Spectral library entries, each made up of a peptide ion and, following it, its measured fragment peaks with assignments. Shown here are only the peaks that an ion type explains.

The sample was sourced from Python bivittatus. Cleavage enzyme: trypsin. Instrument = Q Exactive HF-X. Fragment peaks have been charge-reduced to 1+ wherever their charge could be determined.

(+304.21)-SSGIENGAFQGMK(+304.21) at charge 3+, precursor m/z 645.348
{120.081, 80} "imm. F"
{172.072, 8} "internal NG"
{226.082, 10} "internal EN-H2O"
{243.109, 5} "internal NGA"
{244.093, 6} "internal EN"
{276.134, 16} "internal FQ"
{283.104, 4} "internal ENG-H2O"
{301.114, 5} "internal ENG"
{305.214, 9} "whole tag"
{333.156, 6} "internal FQG"
{392.247, 8} "b1"
{451.320, 65} "y1"
{479.279, 5} "b2"
{536.300, 34} "b3"
{582.361, 25} "y2"
{621.391, 14} "a4"
{639.382, 83} "y3"
{649.384, 56} "b4"
{749.430, 17} "y4-H2O"
{750.414, 22} "y4-NH3"
{767.441, 16} "y4"
{778.427, 47} "b5"
{892.470, 14} "b6"
{914.510, 11} "y5"
{932.463, 9} "b7-NH3"
{949.491, 100} "b7"
{992.534, 10} "a8"
{1003.503, 13} "b8-NH3"
{1020.529, 32} "b8"
{1167.597, 5} "b9"
{1352.677, 5} "b11"
Confidence in the match: 99%